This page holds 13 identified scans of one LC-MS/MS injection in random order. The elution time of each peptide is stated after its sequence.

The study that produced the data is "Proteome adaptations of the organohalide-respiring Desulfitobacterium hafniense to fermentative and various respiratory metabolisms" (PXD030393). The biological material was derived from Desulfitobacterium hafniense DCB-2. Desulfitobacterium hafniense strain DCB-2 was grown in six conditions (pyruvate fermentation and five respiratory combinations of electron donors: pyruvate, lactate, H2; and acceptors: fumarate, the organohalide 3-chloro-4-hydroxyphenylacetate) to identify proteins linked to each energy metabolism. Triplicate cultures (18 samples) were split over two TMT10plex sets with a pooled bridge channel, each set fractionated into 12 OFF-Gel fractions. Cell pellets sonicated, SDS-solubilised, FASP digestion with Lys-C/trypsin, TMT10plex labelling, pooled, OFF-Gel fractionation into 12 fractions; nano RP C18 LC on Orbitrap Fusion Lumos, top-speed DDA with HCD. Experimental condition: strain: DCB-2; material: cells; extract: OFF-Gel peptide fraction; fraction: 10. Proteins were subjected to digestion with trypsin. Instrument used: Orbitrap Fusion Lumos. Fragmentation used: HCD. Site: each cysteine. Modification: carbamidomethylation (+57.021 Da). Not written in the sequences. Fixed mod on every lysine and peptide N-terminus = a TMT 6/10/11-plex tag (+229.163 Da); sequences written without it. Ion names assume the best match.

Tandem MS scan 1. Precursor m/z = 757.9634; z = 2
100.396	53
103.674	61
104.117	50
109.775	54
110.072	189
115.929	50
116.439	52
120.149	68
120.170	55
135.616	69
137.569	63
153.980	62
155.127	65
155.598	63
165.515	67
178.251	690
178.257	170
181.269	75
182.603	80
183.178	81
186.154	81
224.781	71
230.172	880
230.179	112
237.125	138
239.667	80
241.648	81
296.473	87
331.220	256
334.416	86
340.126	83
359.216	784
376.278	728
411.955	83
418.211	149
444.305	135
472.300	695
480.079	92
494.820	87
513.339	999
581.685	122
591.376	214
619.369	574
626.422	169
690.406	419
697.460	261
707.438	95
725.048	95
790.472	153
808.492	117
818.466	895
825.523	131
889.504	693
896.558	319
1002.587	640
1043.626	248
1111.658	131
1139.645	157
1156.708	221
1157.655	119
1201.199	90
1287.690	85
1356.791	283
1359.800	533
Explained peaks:
ion	m/z
y1	376.278
y2	513.339
y3	626.422
y4	697.460
y5	825.523
y6	896.558
y7	1043.626
y8	1156.708
b1	359.216
b2	472.300
b3	619.369
b4	690.406
b5	818.466
b6	889.504
b7	1002.587
b8	1139.645
y5-NH3	808.492
a1	331.220
a2	444.305
a3	591.376
a5	790.472
a8	1111.658
internal-FAQA	418.211
immonium H	110.072
whole tag	230.172
Candidate sequences:
1) ELFAQAIHK (confidence 99%)
Eluted at 84.1 min

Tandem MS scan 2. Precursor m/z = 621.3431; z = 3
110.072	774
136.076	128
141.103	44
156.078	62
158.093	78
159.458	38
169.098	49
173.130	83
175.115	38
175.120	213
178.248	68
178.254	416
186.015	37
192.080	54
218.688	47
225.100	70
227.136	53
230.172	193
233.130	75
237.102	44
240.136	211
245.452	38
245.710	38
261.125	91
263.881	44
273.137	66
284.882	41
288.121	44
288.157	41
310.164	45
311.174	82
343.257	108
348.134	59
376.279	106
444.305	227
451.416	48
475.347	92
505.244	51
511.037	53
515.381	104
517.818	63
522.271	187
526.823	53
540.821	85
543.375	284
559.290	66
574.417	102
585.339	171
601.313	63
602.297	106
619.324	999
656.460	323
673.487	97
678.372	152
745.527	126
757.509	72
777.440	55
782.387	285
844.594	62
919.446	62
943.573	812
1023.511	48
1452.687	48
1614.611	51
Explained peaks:
ion	m/z
y1	175.120
y4	522.271
y5	619.324
y5^2+	310.164
y6	782.387
y7	919.446
b1	343.257
b2	444.305
b3	543.375
b4	656.460
b5	757.509
b7	943.573
b8^2+	540.821
y1-NH3	158.093
y4-NH3	505.244
y5-H2O	601.313
y5-NH3	602.297
a3	515.381
internal-YP-CO	233.130
internal-YP	261.125
internal-TAD	288.121
immonium H	110.072
immonium Y	136.076
whole tag	230.172
Candidate sequences:
1) ITVLTADHYPPYSR (confidence 99%)
Eluted at 85.0 min

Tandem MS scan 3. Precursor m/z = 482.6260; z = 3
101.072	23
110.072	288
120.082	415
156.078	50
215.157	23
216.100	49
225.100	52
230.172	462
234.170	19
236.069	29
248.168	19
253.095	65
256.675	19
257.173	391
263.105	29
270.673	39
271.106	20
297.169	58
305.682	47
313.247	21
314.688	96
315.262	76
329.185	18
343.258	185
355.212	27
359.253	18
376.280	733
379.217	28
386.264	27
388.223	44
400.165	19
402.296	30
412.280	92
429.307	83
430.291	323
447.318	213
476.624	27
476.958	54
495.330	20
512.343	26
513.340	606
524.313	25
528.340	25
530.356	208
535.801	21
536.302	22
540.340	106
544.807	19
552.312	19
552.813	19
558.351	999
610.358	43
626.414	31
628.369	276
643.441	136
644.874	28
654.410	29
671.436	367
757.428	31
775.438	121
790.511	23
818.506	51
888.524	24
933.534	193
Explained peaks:
ion	m/z
y1	376.280
y2	513.340
y2^2+	257.173
y3	628.369
y3^2+	314.688
y4	775.438
y4^2+	388.223
y5	888.524
y7^2+	552.312
b1	343.258
b2	430.291
b3	558.351
b4	671.436
b5	818.506
b6	933.534
b7^2+	535.801
y1-NH3	359.253
y2-H2O	495.330
y3-H2O	610.358
y3-H2O^2+	305.682
y4-H2O	757.428
y4-H2O^2+	379.217
b2-H2O	412.280
b3-H2O	540.340
b4-NH3	654.410
a1	315.262
a2	402.296
a3	530.356
a4	643.441
a5	790.511
precursor-H2O^3+	476.624
internal-SQ	216.100
internal-DH-CO	225.100
internal-DH	253.095
internal-FD	263.105
internal-SQL	329.185
internal-FDH	400.165
immonium Q	101.072
immonium H	110.072
immonium F	120.082
whole tag	230.172
b7^2+ isotope	536.302
y7^2+ isotope	552.813
Candidate sequences:
1) LSQLFDHK (confidence 99%)
Eluted at 88.4 min

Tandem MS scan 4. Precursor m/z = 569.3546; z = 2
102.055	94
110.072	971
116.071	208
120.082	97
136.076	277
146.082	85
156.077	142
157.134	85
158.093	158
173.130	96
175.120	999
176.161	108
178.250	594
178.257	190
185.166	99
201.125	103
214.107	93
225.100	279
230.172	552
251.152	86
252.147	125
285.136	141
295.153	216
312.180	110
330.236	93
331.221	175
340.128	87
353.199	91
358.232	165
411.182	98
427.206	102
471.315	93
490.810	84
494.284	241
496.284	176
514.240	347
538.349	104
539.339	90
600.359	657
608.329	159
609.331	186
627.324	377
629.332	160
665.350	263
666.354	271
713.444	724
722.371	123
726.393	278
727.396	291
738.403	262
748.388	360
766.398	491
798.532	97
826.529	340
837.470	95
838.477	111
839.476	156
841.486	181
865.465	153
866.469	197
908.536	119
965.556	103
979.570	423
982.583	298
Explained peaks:
ion	m/z
y1	175.120
y2	312.180
y4	538.349
b2	358.232
b3	471.315
b4	600.359
b5	713.444
b6	826.529
y1-NH3	158.093
y2-NH3	295.153
a2	330.236
a6	798.532
immonium E	102.055
immonium H	110.072
whole tag	230.172
Candidate sequences:
1) GALELIHR (confidence 99%)
Eluted at 73.9 min

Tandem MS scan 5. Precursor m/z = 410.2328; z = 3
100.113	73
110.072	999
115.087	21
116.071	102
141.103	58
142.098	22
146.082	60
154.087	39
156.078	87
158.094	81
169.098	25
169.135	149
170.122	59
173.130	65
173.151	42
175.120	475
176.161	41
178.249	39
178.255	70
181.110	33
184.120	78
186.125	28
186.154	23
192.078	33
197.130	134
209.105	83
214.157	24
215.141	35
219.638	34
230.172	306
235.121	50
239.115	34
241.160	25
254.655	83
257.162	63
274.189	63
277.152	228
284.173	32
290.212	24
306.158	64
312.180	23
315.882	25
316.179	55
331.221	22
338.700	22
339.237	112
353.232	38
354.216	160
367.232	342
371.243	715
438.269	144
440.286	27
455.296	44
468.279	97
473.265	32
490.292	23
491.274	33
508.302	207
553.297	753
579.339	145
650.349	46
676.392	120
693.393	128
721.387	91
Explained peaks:
ion	m/z
y1	175.120
y2	274.189
y3	371.243
y3^2+	186.125
y4	508.302
y4^2+	254.655
y5	579.339
y6	676.392
y6^2+	338.700
b1	367.232
b1^2+	184.120
b2	438.269
b2^2+	219.638
b3	553.297
b3^2+	277.152
b4	650.349
b5	721.387
y1-NH3	158.094
y2-NH3	257.162
y3-H2O	353.232
y3-NH3	354.216
y4-H2O	490.292
y4-NH3	491.274
a1	339.237
a5	693.393
internal-PA-CO	141.103
internal-PA	169.098
internal-PV-CO	169.135
internal-AH-CO	181.110
internal-PV	197.130
internal-AH	209.105
internal-HP	235.121
internal-PAH	306.158
immonium H	110.072
whole tag	230.172
Candidate sequences:
1) HADPAHPVR (confidence 99%)
Eluted at 35.9 min

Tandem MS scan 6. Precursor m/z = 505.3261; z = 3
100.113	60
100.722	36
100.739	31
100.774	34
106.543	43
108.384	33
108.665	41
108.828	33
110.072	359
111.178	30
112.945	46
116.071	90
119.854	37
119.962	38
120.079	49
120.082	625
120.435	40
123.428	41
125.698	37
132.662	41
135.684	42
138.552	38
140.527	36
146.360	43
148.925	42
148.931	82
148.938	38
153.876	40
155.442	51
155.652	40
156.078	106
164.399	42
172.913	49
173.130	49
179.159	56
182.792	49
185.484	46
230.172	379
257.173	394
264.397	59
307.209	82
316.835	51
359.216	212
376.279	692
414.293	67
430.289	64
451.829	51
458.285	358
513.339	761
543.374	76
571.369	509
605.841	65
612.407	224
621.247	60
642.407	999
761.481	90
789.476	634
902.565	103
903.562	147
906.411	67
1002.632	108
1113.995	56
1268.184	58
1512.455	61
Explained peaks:
ion	m/z
y1	376.279
y2	513.339
y2^2+	257.173
y3	612.407
b1	359.216
b2	458.285
b3	571.369
b4	642.407
b5	789.476
b6	902.565
a2	430.289
a3	543.374
a5	761.481
immonium H	110.072
immonium F	120.082
whole tag	230.172
Candidate sequences:
1) EVLAFLVHK (confidence 99%)
Eluted at 104.0 min

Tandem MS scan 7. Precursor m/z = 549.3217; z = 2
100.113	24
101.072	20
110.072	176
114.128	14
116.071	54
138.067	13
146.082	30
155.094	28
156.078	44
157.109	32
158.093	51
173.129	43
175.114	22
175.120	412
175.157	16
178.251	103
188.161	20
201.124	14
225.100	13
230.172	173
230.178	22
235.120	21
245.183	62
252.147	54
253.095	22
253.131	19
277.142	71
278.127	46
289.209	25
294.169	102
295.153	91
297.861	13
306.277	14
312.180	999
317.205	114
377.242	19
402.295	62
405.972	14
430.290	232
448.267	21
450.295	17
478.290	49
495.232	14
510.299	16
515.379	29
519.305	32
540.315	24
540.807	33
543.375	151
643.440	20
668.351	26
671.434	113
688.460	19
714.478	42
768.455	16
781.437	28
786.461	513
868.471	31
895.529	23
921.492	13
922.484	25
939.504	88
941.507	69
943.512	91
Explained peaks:
ion	m/z
y1	175.120
y2	312.180
y5	668.351
y6	781.437
b1	317.205
b2	430.290
b3	543.375
b4	671.434
b5	786.461
y1-H2O	157.109
y1-NH3	158.093
y2-H2O	294.169
y2-NH3	295.153
b5-H2O	768.455
a1	289.209
a2	402.295
a3	515.379
a4	643.440
precursor-H2O^2+	540.315
precursor-NH3^2+	540.807
internal-DH-CO	225.100
internal-DH	253.095
immonium Q	101.072
immonium H	110.072
whole tag	230.172
Candidate sequences:
1) SLIQDHR (confidence 99%)
Eluted at 52.6 min

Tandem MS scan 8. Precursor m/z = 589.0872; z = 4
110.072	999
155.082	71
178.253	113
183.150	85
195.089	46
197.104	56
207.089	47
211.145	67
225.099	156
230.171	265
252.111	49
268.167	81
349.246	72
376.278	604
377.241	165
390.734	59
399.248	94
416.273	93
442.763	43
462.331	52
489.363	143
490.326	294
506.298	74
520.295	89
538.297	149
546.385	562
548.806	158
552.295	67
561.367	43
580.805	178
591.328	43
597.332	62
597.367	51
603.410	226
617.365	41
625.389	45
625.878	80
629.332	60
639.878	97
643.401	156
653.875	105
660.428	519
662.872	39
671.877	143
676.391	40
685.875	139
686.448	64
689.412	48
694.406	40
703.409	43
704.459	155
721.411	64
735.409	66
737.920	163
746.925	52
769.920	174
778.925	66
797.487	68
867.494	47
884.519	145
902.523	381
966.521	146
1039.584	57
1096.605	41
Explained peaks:
ion	m/z
y1	376.278
y2	489.363
y3	546.385
y4	660.428
y5	797.487
y5^2+	399.248
y6	884.519
y6^2+	442.763
y9^2+	597.367
y10^2+	625.878
y11^2+	694.406
b1	377.241
b2	490.326
b3	603.410
b4	704.459
b6	966.521
b7^2+	552.295
b8^2+	580.805
b9^2+	629.332
b10^2+	685.875
b11^2+	735.409
b12^2+	778.925
y4-NH3	643.401
y5-NH3^2+	390.734
y6-NH3	867.494
y10-NH3^2+	617.365
b4-H2O	686.448
b6-CH4SO	902.523
b7-CH4SO	1039.584
b8-CH4SO	1096.605
b12-H2O^2+	769.920
a1	349.246
a2	462.331
internal-GP	155.082
internal-PL-CO	183.150
internal-HG	195.089
internal-SH-CO	197.104
internal-SH-H2O	207.089
internal-PL	211.145
internal-SH	225.099
internal-HN	252.111
internal-GPL	268.167
immonium H	110.072
whole tag	230.171
Candidate sequences:
1) FLLTM[+15.9949]DHGPLVSHNGIK (confidence 99%)
Eluted at 87.6 min

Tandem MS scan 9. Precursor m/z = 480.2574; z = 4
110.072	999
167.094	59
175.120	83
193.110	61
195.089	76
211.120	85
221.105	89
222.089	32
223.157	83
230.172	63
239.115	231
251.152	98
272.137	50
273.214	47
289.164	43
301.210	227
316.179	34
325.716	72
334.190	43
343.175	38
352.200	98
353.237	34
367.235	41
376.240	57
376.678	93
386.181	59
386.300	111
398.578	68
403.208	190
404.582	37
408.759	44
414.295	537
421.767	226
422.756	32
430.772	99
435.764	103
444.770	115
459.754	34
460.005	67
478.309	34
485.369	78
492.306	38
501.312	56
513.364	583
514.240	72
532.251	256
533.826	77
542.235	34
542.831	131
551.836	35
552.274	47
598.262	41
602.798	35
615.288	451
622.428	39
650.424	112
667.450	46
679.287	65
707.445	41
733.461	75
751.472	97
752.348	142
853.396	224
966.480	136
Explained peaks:
ion	m/z
y1	175.120
y2	289.164
y3	403.208
y4	532.251
y5	679.287
b1	301.210
b2	414.295
b3	513.364
b4	650.424
b4^2+	325.716
b5	751.472
b5^2+	376.240
b6^2+	444.770
b7^2+	501.312
b8^2+	551.836
y2-NH3	272.137
y3-NH3	386.181
y4-H2O	514.240
y5-CH4SO	615.288
y6-CH4SO	752.348
y7-CH4SO	853.396
y8-CH4SO	966.480
b5-H2O	733.461
b5-H2O^2+	367.235
b6-H2O^2+	435.764
b7-H2O^2+	492.306
b8-H2O^2+	542.831
a1	273.214
a2	386.300
a3	485.369
a4	622.428
internal-HT-CO	211.120
internal-HT-H2O	221.105
internal-HL-CO	223.157
internal-HT	239.115
internal-HL	251.152
internal-THL-H2O	334.190
internal-THL	352.200
immonium H	110.072
whole tag	230.172
Candidate sequences:
1) AIVHTHLTHM[+15.9949]ENNR (confidence 99%)
Eluted at 45.4 min

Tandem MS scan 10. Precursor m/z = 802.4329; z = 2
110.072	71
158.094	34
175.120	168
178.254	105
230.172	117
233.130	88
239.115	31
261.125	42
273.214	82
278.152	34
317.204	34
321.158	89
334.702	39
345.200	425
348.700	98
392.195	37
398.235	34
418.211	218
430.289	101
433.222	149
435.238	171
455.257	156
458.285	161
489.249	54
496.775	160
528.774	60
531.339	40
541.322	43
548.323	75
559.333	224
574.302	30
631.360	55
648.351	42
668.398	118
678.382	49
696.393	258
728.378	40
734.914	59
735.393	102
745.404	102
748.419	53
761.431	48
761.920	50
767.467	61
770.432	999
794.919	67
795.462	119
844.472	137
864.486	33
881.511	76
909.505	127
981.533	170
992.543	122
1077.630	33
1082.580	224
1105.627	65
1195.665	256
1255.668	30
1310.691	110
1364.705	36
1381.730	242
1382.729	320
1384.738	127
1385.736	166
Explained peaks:
ion	m/z
y1	175.120
y3	435.238
y4	548.323
b1	345.200
b2	458.285
b3	559.333
b4	696.393
b5	795.462
b5^2+	398.235
b6	909.505
b6^2+	455.257
b7^2+	528.774
y1-NH3	158.094
y2-NH3	321.158
y3-NH3	418.211
y5-CH4SO	631.360
y6-CH4SO	745.404
y7-CH4SO	844.472
y8-CH4SO	981.533
y9-CH4SO	1082.580
y10-CH4SO	1195.665
b3-H2O	541.322
b4-H2O	678.382
b7-CH4SO	992.543
b8-CH4SO	1105.627
a1	317.204
a2	430.289
a3	531.339
a4	668.398
a5	767.467
a6	881.511
precursor-CH4SO^2+	770.432
immonium H	110.072
whole tag	230.172
Candidate sequences:
1) DITHVNM[+15.9949]LPYR (confidence 99%)
Eluted at 72.0 min

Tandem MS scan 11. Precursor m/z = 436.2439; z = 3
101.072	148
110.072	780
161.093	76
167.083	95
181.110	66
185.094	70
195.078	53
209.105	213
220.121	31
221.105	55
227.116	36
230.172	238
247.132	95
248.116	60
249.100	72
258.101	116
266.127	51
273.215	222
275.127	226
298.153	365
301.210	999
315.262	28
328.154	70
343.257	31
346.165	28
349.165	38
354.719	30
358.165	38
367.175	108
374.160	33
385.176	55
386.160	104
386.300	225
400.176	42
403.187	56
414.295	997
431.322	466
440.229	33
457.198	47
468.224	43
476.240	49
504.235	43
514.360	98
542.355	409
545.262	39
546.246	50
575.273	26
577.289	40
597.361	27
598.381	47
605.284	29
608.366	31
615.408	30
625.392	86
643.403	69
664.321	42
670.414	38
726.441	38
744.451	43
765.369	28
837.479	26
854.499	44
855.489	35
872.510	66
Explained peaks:
ion	m/z
y2	161.093
y3	298.153
y6	664.321
y7	765.369
b1	301.210
b2	414.295
b3	542.355
b4	643.403
b5	744.451
b6	872.510
y5-NH3	546.246
b4-H2O	625.392
b5-H2O	726.441
b6-H2O	854.499
b6-NH3	855.489
a1	273.215
a2	386.300
a3	514.360
a4	615.408
internal-HA-CO	181.110
internal-HA	209.105
internal-HH-CO	247.132
internal-QH	266.127
internal-HH	275.127
internal-HHA	346.165
internal-TQH-H2O	349.165
internal-TQH	367.175
internal-QHH	403.187
internal-TTQH	468.224
internal-TQHH	504.235
immonium Q	101.072
immonium H	110.072
whole tag	230.172
Candidate sequences:
1) ALQTTQHHAA (confidence 99%)
Eluted at 42.1 min

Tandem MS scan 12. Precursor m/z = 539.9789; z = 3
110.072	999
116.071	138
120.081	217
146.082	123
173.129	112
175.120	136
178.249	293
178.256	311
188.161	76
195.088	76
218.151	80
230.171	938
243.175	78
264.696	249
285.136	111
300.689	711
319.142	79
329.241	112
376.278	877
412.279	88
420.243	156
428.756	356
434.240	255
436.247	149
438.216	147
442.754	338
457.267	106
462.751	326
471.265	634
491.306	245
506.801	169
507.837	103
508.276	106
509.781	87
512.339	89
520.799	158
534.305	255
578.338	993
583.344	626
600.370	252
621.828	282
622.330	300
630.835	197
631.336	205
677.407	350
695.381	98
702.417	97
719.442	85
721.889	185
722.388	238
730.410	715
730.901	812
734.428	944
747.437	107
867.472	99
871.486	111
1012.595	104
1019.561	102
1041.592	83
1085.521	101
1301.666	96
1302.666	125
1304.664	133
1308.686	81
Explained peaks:
ion	m/z
y1	376.278
y2	491.306
y3	578.338
y4	677.407
y5	734.428
y6	871.486
y6^2+	436.247
y7^2+	509.781
b1	329.241
b2^2+	243.175
b3	600.370
b3^2+	300.689
b4	747.437
b5^2+	442.754
b6^2+	471.265
b7^2+	520.799
b9^2+	621.828
b3-NH3	583.344
b4-NH3	730.410
b5-NH3	867.472
b5-NH3^2+	434.240
b6-NH3^2+	462.751
a4	719.442
precursor-NH3^3+	534.305
internal-HG	195.088
internal-FH	285.136
immonium H	110.072
immonium F	120.081
whole tag	230.171
b9^2+ isotope	622.330
Candidate sequences:
1) VRDFHGVSDK (confidence 99%)
Eluted at 59.9 min

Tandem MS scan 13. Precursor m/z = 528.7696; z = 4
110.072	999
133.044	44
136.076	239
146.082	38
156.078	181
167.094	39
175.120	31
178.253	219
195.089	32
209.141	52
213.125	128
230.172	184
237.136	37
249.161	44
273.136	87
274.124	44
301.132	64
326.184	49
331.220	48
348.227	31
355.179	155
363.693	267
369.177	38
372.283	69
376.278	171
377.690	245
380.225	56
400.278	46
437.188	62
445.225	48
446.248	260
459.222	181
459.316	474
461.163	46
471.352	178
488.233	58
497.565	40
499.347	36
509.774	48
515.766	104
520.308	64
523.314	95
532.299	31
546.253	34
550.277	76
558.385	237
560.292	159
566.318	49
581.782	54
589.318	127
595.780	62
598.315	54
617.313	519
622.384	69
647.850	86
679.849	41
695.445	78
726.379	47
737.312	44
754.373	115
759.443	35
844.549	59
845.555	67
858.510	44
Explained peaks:
ion	m/z
y1	376.278
y2	523.314
y3	622.384
y4	759.443
y4^2+	380.225
y7^2+	598.315
y8^2+	679.849
b1	331.220
b2	446.248
b3	560.292
b4	617.313
b5	754.373
b5^2+	377.690
b6^2+	459.222
b7^2+	515.766
b8^2+	595.780
b10^3+	497.565
y2-CH4SO	459.316
y3-CH4SO	558.385
y4-CH4SO	695.445
y4-CH4SO^2+	348.227
y5-CH4SO	858.510
y7-CH4SO^2+	566.318
y8-CH4SO^2+	647.850
b5-NH3^2+	369.177
a3	532.299
a4	589.318
a5	726.379
internal-GH-CO	167.094
internal-GH	195.089
internal-HV-CO	209.141
internal-HV	237.136
internal-HY-CO	273.136
internal-LC	274.124
internal-HY	301.132
internal-YLC	437.188
internal-CYH	461.163
immonium H	110.072
immonium C(cam)	133.044
immonium Y	136.076
whole tag	230.172
Candidate sequences:
1) TDNGHYLCYHVM[+15.9949]K (confidence 99%)
Eluted at 65.6 min